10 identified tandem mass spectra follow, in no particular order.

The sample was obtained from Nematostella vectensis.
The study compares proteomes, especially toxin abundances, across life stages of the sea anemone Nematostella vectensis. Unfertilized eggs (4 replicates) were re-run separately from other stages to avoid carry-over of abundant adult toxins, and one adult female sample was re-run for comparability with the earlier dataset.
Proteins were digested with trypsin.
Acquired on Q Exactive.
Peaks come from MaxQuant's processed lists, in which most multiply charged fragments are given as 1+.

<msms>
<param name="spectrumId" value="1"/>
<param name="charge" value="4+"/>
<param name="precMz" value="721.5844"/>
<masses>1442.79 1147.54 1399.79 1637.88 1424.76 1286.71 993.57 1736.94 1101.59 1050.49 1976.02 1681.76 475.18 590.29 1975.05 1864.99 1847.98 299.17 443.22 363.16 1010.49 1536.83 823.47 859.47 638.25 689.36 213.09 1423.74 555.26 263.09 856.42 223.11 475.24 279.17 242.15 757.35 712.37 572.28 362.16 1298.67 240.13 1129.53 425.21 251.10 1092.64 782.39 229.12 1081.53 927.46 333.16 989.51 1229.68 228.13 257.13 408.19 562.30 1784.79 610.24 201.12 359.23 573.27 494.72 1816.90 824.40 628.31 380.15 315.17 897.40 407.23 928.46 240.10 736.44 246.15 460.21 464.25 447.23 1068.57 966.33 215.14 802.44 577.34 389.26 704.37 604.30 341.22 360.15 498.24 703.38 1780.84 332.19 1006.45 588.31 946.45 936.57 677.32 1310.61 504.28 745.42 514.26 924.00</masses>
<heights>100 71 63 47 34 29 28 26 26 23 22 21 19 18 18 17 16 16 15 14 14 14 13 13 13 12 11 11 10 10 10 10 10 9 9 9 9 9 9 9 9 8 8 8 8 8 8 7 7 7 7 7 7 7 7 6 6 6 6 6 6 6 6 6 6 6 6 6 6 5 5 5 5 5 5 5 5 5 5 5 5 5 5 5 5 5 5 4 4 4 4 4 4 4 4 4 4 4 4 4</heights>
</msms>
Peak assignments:
m/z 514.26: y4
m/z 677.32: y5
m/z 824.40: y6
m/z 1050.49: y8
m/z 1147.54: y9
m/z 1310.61: y10
m/z 1784.79: y14
m/z 229.12: b2
m/z 628.31: b5
m/z 757.35: b6
m/z 856.42: b7
m/z 927.46: b8
m/z 1129.53: y9-H2O
m/z 1010.49: b9-H2O
m/z 1081.53: b10-H2O
m/z 201.12: a2
Putative peptide: LDYVHEVATAPDFDYPPEFYEHTK
Confidence in the match: 99%

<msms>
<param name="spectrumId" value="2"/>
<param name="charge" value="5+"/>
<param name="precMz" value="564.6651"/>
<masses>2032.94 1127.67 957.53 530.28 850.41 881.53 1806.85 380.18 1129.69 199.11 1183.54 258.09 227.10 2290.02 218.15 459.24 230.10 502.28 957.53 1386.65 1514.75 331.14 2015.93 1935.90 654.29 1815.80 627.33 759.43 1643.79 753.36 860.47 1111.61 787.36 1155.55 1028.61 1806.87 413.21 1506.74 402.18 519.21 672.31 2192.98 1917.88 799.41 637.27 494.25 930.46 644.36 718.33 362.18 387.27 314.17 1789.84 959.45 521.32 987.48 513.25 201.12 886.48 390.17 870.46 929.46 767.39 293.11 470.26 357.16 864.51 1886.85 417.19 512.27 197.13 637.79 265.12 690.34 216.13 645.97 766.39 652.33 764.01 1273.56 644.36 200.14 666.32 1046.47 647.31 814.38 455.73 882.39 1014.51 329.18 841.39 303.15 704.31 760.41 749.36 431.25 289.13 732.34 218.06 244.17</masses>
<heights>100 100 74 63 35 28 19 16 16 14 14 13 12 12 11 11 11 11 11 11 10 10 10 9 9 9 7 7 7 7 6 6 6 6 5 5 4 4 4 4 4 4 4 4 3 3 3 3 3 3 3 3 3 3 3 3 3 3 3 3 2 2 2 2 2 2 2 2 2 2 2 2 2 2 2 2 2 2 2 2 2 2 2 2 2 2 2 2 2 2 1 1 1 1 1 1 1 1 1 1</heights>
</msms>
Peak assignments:
m/z 218.15: y2
m/z 654.29: y5
m/z 753.36: y6
m/z 850.41: y7
m/z 987.48: y8
m/z 1273.56: y11
m/z 637.27: y11++
m/z 1386.65: y12
m/z 1514.75: y13
m/z 1643.79: y14
m/z 1806.85: y15
m/z 1935.90: y16
m/z 645.97: y16+++
m/z 2032.94: y17
m/z 2192.98: y18
m/z 2290.02: y19
m/z 764.01: y19+++
m/z 289.13: b2
m/z 459.24: b4
m/z 530.28: b5
m/z 627.33: b6
m/z 314.17: b6++
m/z 787.36: b7
m/z 200.14: y2-H2O
m/z 201.12: y2-NH3
m/z 329.18: y3-H2O
m/z 417.19: y7-NH3++
m/z 749.36: y13-NH3++
m/z 1789.84: y15-NH3
m/z 1917.88: y16-H2O
m/z 959.45: y16-H2O++
m/z 2015.93: y17-NH3
m/z 512.27: b5-H2O
m/z 513.25: b5-NH3
m/z 1815.80: b16-NH3
m/z 431.25: a4
m/z 502.28: a5
m/z 197.13: int. PV
m/z 199.11: int. PE-CO
m/z 218.06: int. C[Carbamidomethyl]G
m/z 227.10: int. PE
m/z 230.10: int. PC[Carbamidomethyl]-CO
m/z 258.09: int. PC[Carbamidomethyl]
m/z 265.12: int. EY-CO
m/z 293.11: int. EY
m/z 331.14: int. C[Carbamidomethyl]GI
m/z 357.16: int. PVC[Carbamidomethyl]
m/z 390.17: int. PEY
m/z 402.18: int. C[Carbamidomethyl]GIA
m/z 519.21: int. PEYE
m/z 647.31: int. PEYEK
Putative peptide: KC[Carbamidomethyl]GIAPC[Carbamidomethyl]PEYEKLNGDHPVC[Carbamidomethyl]FEAK
Confidence in the match: 99%

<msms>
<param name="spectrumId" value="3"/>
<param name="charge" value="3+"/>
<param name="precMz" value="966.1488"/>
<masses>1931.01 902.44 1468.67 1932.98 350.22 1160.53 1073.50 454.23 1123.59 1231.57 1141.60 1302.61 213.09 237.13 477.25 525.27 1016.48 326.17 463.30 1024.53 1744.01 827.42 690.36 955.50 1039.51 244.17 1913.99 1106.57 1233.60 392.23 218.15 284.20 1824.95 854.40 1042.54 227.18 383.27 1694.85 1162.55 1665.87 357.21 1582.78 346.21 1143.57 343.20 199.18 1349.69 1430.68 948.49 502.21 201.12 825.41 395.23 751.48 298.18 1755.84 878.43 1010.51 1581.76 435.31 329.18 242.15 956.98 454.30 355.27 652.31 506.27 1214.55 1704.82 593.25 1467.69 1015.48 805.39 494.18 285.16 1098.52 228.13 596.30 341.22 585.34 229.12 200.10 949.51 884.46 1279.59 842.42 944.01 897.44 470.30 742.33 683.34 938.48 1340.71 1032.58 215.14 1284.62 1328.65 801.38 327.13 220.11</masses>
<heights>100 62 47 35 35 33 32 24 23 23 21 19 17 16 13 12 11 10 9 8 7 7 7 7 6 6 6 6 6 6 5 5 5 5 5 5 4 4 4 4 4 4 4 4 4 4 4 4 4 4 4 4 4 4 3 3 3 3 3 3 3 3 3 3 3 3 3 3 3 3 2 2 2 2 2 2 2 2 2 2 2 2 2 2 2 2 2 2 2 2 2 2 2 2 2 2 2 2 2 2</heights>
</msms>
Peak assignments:
m/z 218.15: y2
m/z 346.21: y3
m/z 477.25: y4
m/z 690.36: y6
m/z 805.39: y7
m/z 902.44: y8
m/z 1016.48: y9
m/z 1073.50: y10
m/z 1160.53: y11
m/z 1231.57: y12
m/z 1302.61: y13
m/z 1430.68: y14
m/z 1755.84: y17
m/z 878.43: y17++
m/z 227.18: b2
m/z 284.20: b3
m/z 383.27: b4
m/z 454.30: b5
m/z 585.34: b6
m/z 884.46: b9
m/z 955.50: b10
m/z 1042.54: b11
m/z 1141.60: b12
m/z 1665.87: b17
m/z 201.12: y2-NH3
m/z 329.18: y3-NH3
m/z 1214.55: y12-NH3
m/z 938.48: b10-NH3
m/z 1024.53: b11-H2O
m/z 1123.59: b12-H2O
m/z 199.18: a2
m/z 355.27: a4
m/z 200.10: int. QA
m/z 213.09: int. PD
m/z 228.13: int. GVA
m/z 229.12: int. DL
m/z 242.15: int. LQ
m/z 326.17: int. PDL
m/z 327.13: int. NPD
m/z 341.22: int. IGVA
m/z 454.23: int. PDLQ
m/z 525.27: int. PDLQA
m/z 596.30: int. PDLQAA
Putative peptide: IIGVAMGNQASVPDLQAASGNPDNVMQAK
Confidence in the match: 99%

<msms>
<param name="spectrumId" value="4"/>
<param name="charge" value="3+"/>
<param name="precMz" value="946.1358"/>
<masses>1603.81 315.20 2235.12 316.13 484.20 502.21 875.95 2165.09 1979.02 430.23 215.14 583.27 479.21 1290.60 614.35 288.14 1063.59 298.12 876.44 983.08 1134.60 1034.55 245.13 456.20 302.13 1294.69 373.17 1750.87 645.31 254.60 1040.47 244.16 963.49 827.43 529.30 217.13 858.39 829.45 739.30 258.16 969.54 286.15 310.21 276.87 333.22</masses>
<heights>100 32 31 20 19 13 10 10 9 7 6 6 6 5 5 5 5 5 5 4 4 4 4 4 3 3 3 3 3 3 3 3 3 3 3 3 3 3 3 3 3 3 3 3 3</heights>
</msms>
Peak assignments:
m/z 315.20: y3
m/z 430.23: y4
m/z 529.30: y5
m/z 1063.59: y10
m/z 1134.60: y11
m/z 1603.81: y15
m/z 1750.87: y16
m/z 875.95: y16++
m/z 1979.02: y18
m/z 2165.09: y20
m/z 316.13: b2
m/z 502.21: b3
m/z 298.12: b2-H2O
m/z 484.20: b3-H2O
m/z 583.27: b4-H2O
m/z 288.14: a2
m/z 217.13: int. FP-CO
m/z 245.13: int. FP
m/z 258.16: int. WV-CO
m/z 286.15: int. WV
m/z 302.13: int. SVD
m/z 373.17: int. ASVD
Putative peptide: EWWVASVDLFPNEEAHANVIVDPAK
Confidence in the match: 90%

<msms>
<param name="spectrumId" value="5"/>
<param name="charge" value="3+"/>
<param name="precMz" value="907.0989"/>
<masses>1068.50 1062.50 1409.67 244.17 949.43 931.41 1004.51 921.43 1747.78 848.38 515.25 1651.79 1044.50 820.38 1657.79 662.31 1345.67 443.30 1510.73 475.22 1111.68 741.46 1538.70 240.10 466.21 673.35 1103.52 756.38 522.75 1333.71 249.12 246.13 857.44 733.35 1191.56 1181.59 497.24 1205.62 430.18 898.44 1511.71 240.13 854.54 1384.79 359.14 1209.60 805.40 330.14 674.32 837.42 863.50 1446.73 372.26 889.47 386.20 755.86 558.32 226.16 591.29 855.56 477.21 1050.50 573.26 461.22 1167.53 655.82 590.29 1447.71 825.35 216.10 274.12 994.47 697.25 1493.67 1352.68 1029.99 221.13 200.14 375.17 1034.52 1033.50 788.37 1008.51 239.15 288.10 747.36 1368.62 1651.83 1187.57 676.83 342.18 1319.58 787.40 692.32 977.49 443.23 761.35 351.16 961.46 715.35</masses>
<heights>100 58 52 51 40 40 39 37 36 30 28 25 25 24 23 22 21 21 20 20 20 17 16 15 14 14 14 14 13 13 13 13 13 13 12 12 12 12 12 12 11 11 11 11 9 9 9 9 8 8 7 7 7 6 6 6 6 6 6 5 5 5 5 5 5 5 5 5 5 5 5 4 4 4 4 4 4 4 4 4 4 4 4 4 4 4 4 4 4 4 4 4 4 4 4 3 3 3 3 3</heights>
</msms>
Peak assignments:
m/z 244.17: y2
m/z 372.26: y3
m/z 443.30: y4
m/z 558.32: y5
m/z 673.35: y6
m/z 820.38: y7
m/z 921.43: y8
m/z 461.22: y8++
m/z 1068.50: y9
m/z 1181.59: y10
m/z 591.29: y10++
m/z 1352.68: y12
m/z 676.83: y12++
m/z 1409.67: y13
m/z 1510.73: y14
m/z 755.86: y14++
m/z 1657.79: y15
m/z 1167.53: y21++
m/z 386.20: b3
m/z 515.25: b4
m/z 662.31: b5
m/z 733.35: b6
m/z 848.38: b7
m/z 949.43: b8
m/z 475.22: b8++
m/z 1062.50: b9
m/z 1209.60: b10
m/z 655.82: b11++
m/z 1538.70: b14
m/z 1651.79: b15
m/z 226.16: y2-H2O
m/z 857.44: y8-CH4SO
m/z 1004.51: y9-CH4SO
m/z 1050.50: y9-H2O
m/z 1345.67: y13-CH4SO
m/z 1446.73: y14-CH4SO
m/z 1493.67: y14-NH3
m/z 747.36: y14-NH3++
m/z 240.10: b2-H2O
m/z 497.24: b4-H2O
m/z 249.12: b4-H2O++
m/z 715.35: b6-H2O
m/z 931.41: b8-H2O
m/z 466.21: b8-H2O++
m/z 1044.50: b9-H2O
m/z 522.75: b9-H2O++
m/z 1191.56: b10-H2O
m/z 761.35: b14-NH3++
m/z 200.14: int. AK
m/z 216.10: int. TGG
m/z 330.14: int. TGGN
m/z 342.18: int. GGNI
Putative peptide: [Acetyl]-SQKEFADTIFTGGNIFTM[Oxidation]DDAKPK
Confidence in the match: 99%

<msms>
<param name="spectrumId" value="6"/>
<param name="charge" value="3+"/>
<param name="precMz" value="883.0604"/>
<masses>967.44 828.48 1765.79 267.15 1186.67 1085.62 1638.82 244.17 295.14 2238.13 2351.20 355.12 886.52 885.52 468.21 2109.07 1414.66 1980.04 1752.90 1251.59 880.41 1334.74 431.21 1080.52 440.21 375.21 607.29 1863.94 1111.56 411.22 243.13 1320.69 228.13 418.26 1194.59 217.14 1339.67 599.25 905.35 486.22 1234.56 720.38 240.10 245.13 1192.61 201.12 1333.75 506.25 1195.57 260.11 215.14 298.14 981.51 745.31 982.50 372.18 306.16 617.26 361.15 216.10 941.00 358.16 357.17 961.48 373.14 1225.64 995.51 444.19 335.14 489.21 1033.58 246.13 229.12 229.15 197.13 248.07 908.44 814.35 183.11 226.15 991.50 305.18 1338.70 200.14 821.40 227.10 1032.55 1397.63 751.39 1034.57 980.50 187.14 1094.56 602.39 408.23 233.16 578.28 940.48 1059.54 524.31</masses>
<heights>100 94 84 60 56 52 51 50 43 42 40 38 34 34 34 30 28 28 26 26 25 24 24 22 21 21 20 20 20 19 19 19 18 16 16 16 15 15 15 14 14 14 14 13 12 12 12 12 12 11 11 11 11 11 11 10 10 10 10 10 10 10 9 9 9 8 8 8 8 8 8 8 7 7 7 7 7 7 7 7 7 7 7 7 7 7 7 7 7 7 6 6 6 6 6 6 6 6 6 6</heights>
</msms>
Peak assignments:
m/z 244.17: y2
m/z 375.21: y3
m/z 506.25: y4
m/z 607.29: y5
m/z 720.38: y6
m/z 880.41: y7
m/z 967.44: y8
m/z 1080.52: y9
m/z 1251.59: y11
m/z 1414.66: y12
m/z 373.14: b3
m/z 486.22: b4
m/z 617.26: b5
m/z 745.31: b6
m/z 905.35: b7
m/z 226.15: y2-H2O
m/z 295.14: y5-H2O++
m/z 1234.56: y11-NH3
m/z 1397.63: y12-NH3
m/z 240.10: b2-H2O
m/z 355.12: b3-H2O
m/z 468.21: b4-H2O
m/z 599.25: b5-H2O
m/z 335.14: int. YGN
m/z 357.17: int. QDL
m/z 361.15: int. C[Carbamidomethyl]LS
m/z 489.21: int. QC[Carbamidomethyl]LS
Putative peptide: EQDLMQC[Carbamidomethyl]LSQYGNISC[Carbamidomethyl]ITMMPK
Confidence in the match: 99%

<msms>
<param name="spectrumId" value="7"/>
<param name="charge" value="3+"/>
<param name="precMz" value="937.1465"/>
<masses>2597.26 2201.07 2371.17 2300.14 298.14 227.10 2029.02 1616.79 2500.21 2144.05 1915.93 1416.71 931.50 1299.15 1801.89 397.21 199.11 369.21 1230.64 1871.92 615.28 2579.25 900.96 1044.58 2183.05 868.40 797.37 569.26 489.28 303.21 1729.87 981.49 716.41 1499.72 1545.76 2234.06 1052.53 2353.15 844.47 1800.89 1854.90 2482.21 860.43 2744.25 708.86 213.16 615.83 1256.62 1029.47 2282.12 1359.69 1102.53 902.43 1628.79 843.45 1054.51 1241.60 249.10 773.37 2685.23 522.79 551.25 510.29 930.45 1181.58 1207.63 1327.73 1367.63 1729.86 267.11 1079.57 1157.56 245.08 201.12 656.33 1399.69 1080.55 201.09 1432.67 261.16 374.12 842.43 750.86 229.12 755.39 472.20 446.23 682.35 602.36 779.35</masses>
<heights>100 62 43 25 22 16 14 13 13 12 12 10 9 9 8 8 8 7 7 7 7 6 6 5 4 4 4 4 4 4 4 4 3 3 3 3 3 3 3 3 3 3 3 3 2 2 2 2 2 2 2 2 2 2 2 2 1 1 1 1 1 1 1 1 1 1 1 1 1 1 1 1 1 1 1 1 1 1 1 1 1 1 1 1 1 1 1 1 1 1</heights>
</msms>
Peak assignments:
m/z 303.21: y2
m/z 489.28: y4
m/z 602.36: y5
m/z 716.41: y6
m/z 844.47: y7
m/z 931.50: y8
m/z 1044.58: y9
m/z 522.79: y9++
m/z 1230.64: y11
m/z 615.83: y11++
m/z 1359.69: y12
m/z 1416.71: y13
m/z 708.86: y13++
m/z 1545.76: y14
m/z 773.37: y14++
m/z 1616.79: y15
m/z 1729.87: y16
m/z 1800.89: y17
m/z 900.96: y17++
m/z 1915.93: y18
m/z 2029.02: y19
m/z 2144.05: y20
m/z 2201.07: y21
m/z 2300.14: y22
m/z 2371.17: y23
m/z 2500.21: y24
m/z 2597.26: y25
m/z 1299.15: y25++
m/z 213.16: b2
m/z 510.29: b5
m/z 1080.55: b11
m/z 1399.69: y13-NH3
m/z 2183.05: y21-H2O
m/z 2282.12: y22-H2O
m/z 2353.15: y23-H2O
m/z 2482.21: y24-H2O
m/z 1241.60: y24-H2O++
m/z 2579.25: y25-H2O
m/z 199.11: int. PE-CO
m/z 201.09: int. EA
m/z 201.12: int. LS
m/z 227.10: int. PE
m/z 229.12: int. DL
m/z 298.14: int. PEA
m/z 397.21: int. VPEA
m/z 569.26: int. PEAVGD
Putative peptide: LVPEAVGDLDALAEGEGELSQNLGEKR
Confidence in the match: 99%

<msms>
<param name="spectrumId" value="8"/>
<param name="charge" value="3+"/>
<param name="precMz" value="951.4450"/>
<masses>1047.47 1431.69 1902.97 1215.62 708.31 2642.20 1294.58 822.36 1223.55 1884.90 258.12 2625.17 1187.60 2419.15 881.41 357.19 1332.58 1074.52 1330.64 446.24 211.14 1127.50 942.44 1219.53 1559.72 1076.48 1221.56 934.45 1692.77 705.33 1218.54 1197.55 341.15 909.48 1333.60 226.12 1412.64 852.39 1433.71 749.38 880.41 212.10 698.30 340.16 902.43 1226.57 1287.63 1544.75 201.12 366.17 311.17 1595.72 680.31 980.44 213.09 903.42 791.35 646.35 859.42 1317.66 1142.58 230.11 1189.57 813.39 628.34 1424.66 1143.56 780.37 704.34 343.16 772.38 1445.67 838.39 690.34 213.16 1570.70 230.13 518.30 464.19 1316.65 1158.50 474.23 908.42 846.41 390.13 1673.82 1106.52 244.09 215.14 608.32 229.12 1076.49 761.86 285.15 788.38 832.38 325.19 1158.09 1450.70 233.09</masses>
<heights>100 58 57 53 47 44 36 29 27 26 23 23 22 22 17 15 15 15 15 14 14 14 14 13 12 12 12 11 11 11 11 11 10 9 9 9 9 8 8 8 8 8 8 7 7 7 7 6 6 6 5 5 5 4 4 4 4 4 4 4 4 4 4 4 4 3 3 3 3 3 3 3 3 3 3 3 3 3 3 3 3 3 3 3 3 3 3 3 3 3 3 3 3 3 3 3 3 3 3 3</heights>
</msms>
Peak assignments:
m/z 464.19: y3
m/z 708.31: y5
m/z 822.36: y6
m/z 1047.47: y8
m/z 1218.54: y10
m/z 1332.58: y11
m/z 1445.67: y12
m/z 832.38: y14++
m/z 2642.20: y22
m/z 211.14: b2
m/z 608.32: b5
m/z 1189.57: b10
m/z 704.34: b12++
m/z 846.41: b15++
m/z 903.42: b16++
m/z 2625.17: y22-NH3
m/z 1673.82: b15-H2O
m/z 1884.90: b17-H2O
m/z 285.15: int. LNG
m/z 340.16: int. NPQ
m/z 446.24: int. FALN
Putative peptide: LPPNWEVSHEFALNGNPQNPFC[Carbamidomethyl]ER
Confidence in the match: 90%

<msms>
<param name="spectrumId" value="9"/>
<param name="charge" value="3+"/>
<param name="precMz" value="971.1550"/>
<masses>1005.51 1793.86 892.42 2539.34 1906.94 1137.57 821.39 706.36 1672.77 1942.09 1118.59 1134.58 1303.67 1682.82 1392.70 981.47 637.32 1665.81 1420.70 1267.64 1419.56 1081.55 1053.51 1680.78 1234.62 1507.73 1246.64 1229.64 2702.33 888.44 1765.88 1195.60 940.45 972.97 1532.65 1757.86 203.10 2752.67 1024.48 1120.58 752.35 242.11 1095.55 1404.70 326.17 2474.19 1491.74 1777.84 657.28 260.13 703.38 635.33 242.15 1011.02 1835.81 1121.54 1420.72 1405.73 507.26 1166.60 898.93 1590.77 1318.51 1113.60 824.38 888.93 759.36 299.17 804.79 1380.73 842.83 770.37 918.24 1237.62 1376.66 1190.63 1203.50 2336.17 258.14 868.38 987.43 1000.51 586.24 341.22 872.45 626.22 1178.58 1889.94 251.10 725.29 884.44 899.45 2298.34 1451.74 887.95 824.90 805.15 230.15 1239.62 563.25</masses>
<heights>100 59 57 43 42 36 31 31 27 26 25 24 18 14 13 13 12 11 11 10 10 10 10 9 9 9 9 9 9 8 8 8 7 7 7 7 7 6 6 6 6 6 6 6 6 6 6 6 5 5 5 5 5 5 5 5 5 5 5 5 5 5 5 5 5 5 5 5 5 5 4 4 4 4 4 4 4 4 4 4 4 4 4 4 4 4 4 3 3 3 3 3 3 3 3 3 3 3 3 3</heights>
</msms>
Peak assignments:
m/z 507.26: y4
m/z 635.33: y5
m/z 706.36: y6
m/z 821.39: y7
m/z 892.42: y8
m/z 1005.51: y9
m/z 1118.59: y10
m/z 1246.64: y11
m/z 1303.67: y12
m/z 1404.70: y13
m/z 1491.74: y14
m/z 887.95: y16++
m/z 2336.17: y20
m/z 326.17: b3
m/z 1137.57: b9
m/z 1234.62: b10
m/z 1420.70: b11
m/z 1507.73: b12
m/z 1665.81: b14
m/z 1793.86: b15
m/z 1906.94: b16
m/z 1229.64: y11-NH3
m/z 1757.86: y16-NH3
m/z 1590.77: b13-H2O
m/z 824.90: b14-NH3++
m/z 888.93: b15-NH3++
m/z 1889.94: b16-NH3
m/z 1392.70: a11
m/z 242.15: int. QI
m/z 299.17: int. GQI
Putative peptide: IPDIHRFEEPWSTGQILADAQNFAR
Confidence in the match: 99%

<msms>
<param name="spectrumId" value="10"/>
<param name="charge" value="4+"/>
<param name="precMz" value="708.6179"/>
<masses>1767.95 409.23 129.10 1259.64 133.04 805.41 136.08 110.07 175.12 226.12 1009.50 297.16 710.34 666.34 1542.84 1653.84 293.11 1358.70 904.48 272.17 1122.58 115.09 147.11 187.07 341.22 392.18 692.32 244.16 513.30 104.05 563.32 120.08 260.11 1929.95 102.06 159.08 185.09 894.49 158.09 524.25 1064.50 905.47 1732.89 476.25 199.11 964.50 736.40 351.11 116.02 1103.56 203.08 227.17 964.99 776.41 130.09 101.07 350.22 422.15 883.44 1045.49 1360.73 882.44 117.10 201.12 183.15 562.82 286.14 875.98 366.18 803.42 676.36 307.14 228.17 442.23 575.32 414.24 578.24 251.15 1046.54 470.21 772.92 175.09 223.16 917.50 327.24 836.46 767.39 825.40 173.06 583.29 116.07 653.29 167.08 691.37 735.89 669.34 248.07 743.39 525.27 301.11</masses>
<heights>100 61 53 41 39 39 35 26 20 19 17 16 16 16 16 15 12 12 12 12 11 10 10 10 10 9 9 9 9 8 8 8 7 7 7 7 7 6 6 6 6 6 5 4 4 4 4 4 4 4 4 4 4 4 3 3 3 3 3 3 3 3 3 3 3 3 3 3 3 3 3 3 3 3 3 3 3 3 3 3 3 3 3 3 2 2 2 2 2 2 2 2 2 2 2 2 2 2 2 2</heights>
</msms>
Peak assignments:
m/z 175.12: y1
m/z 272.17: y2
m/z 409.23: y3
m/z 524.25: y4
m/z 653.29: y5
m/z 894.49: y7
m/z 1009.50: y8
m/z 1122.58: y9
m/z 1259.64: y10
m/z 1358.70: y11
m/z 736.40: y12++
m/z 1542.84: y13
m/z 1767.95: y15
m/z 964.50: y16++
m/z 228.17: b2
m/z 414.24: b4
m/z 513.30: b5
m/z 676.36: b6
m/z 805.41: b7
m/z 904.48: b8
m/z 1064.50: b9
m/z 158.09: y1-NH3
m/z 1653.84: y14-NH3
m/z 875.98: y15-NH3++
m/z 199.11: b4-NH3++
m/z 159.08: int. GE-CO
m/z 187.07: int. GE
m/z 223.16: int. HL-CO
m/z 226.12: int. PQ
m/z 251.15: int. HL
m/z 260.11: int. VC[Carbamidomethyl]
m/z 286.14: int. GEV
m/z 293.11: int. YE
m/z 297.16: int. PQA
m/z 350.22: int. LVH
m/z 366.18: int. HLD
m/z 392.18: int. EVY
m/z 101.07: Imm-Q
m/z 102.06: Imm-E
m/z 110.07: Imm-H
m/z 133.04: Imm-C(cam)
m/z 136.08: Imm-Y
Putative peptide: VKGEVYEVC[Carbamidomethyl]PQALVHLDKLEDHPR
Confidence in the match: 99%